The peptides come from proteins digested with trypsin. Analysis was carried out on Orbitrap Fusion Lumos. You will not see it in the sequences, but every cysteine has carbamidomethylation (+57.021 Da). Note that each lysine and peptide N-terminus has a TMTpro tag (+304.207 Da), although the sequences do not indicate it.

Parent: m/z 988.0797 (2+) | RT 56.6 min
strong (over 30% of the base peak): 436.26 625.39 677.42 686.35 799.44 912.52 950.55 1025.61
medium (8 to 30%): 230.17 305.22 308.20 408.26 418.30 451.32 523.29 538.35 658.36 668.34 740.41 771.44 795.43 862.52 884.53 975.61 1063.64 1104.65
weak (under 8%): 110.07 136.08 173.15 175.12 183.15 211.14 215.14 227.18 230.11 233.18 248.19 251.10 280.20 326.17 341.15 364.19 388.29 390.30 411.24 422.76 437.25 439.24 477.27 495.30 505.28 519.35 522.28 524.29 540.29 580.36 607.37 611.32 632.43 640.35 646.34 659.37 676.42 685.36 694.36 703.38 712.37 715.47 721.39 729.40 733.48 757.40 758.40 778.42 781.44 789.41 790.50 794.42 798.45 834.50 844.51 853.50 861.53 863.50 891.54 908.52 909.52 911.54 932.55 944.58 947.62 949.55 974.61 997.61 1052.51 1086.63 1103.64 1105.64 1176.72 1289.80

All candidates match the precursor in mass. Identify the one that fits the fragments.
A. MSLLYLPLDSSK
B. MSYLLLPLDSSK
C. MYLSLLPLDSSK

Option B. The counts of b and y ions that match are 11 for A, 15 for B and 12 for C.

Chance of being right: 99%
Matched peaks: 451.32 (y1) | 538.35 (y2) | 625.39 (y3) | 740.41 (y4) | 853.50 (y5) | 950.55 (y6) | 1063.64 (y7) | 1176.72 (y8) | 1289.80 (y9) | 436.26 (b1) | 523.29 (b2) | 686.35 (b3) | 799.44 (b4) | 912.52 (b5) | 1025.61 (b6) | 607.37 (y3-18) | 932.55 (y6-18) | 505.28 (b2-18) | 668.34 (b3-18) | 1104.65 (b7-18) | 408.26 (a1) | 495.30 (a2) | 658.36 (a3) | 771.44 (a4) | 884.53 (a5) | 997.61 (a6) | 183.15 (internal-LP-28) | 211.14 (internal-LP) | 227.18 (internal-LL) | 251.10 (internal-SY) | 326.17 (internal-PLD) | 364.19 (internal-SYL) | 477.27 (internal-SYLL) | 136.08 (imm. Y) | 305.22 (cleaved tag)
Apparently also in the isolation window: ITLTEIEPPLMTATQETIPEK/3 at m/z 988.56, with 519.35 (b2) | 580.36 (y2) | 632.43 (b3) | 677.42 (y3) | 733.48 (b4) | 790.50 (y4) | 862.52 (b5) | 975.61 (b6)